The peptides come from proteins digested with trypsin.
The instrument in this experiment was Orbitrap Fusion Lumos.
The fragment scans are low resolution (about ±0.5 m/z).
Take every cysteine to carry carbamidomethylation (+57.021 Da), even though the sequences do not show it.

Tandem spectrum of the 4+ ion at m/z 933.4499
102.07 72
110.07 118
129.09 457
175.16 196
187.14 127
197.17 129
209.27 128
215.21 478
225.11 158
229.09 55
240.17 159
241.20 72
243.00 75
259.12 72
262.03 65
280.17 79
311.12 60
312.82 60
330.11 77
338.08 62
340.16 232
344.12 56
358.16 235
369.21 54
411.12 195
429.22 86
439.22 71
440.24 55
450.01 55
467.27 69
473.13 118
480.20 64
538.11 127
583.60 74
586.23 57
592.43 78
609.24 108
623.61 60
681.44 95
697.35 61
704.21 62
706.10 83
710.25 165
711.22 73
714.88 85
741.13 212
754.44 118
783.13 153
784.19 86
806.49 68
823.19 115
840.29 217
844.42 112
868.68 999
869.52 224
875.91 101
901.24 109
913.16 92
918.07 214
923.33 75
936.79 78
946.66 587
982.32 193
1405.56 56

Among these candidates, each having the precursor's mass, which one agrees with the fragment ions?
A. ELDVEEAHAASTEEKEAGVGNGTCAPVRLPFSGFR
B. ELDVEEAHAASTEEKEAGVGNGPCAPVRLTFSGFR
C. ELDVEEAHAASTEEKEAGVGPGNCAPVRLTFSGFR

A

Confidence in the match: firm
Assignments:
* 102.07 = a1
* 110.07 = immonium H
* 175.16 = y1
* 215.21 = a2
* 225.11 = b2-H2O
* 243.00 = b2
* 330.11 = a3
* 340.16 = b3-H2O
* 358.16 = b3
* 429.22 = a4
* 439.22 = b4-H2O
* 586.23 = b5
* 697.35 = b6-H2O
* 710.25 = y6
* 711.22 = y6 iso1
* 754.44 = y13(2+)
* 783.13 = y14(2+)
* 806.49 = y7-NH3
* 823.19 = y7 or b24-H2O(3+)
* 868.68 = y16(2+)
* 913.16 = y26(3+)
* 918.07 = y17(2+)
* 923.33 = b8
* 946.66 = y18(2+)
* 982.32 = y19(2+)